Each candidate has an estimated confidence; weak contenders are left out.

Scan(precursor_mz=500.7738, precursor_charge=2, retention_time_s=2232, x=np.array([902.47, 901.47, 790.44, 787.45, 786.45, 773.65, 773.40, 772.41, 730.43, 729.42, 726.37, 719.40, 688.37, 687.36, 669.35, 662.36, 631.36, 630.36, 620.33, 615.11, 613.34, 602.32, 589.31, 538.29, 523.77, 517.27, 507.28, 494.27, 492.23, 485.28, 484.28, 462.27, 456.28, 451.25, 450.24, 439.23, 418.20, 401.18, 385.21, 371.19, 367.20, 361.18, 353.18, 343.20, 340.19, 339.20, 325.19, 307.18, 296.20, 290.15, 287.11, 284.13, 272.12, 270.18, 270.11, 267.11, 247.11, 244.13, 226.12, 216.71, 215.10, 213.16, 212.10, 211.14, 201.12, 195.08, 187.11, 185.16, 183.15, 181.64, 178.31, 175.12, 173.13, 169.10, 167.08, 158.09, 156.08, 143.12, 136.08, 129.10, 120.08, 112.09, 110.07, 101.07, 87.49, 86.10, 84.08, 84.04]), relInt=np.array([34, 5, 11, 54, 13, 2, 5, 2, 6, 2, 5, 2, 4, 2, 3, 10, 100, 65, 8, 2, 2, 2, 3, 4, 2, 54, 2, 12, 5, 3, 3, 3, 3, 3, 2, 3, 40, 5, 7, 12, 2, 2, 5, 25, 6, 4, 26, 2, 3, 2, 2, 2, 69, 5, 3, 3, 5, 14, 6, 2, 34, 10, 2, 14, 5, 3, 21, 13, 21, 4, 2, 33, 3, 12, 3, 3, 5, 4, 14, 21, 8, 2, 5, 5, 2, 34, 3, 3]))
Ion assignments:
  175.12 y1
  290.15 y2
  361.18 y3
  418.20 y4
  517.27 y5
  630.36 y6
  729.42 y7
  786.45 y8
  901.47 y9
  215.10 b2
  272.12 b3
  371.19 b4
  484.28 b5
  158.09 y1-NH3
  401.18 y4-NH3
  353.18 b4-H2O
  187.11 a2
  244.13 a3
  343.20 a4
  456.28 a5
  185.16 internal VI-CO
  213.16 internal VI
  270.18 internal GVI
  385.21 internal DGVI
  86.10 imm L/I
  112.09 imm R-NH3
Top hit: VDGVIVGADR, 0.99
Calculated monoisotopic mass: 999.5349 Da
Precursor neutral mass: 999.533 Da
Order not shown by the fragments: none

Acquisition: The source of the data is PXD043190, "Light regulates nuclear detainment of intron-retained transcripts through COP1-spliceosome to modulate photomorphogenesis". Sample origin: Arabidopsis thaliana. Sample conditions: genotype: DCS3 overexpression (HA tag); treatment: immunoprecipitation bait DCS3 (HA tag). Peptides were produced with trypsin as the protease. Instrument and fragmentation method: Orbitrap Fusion, HCD.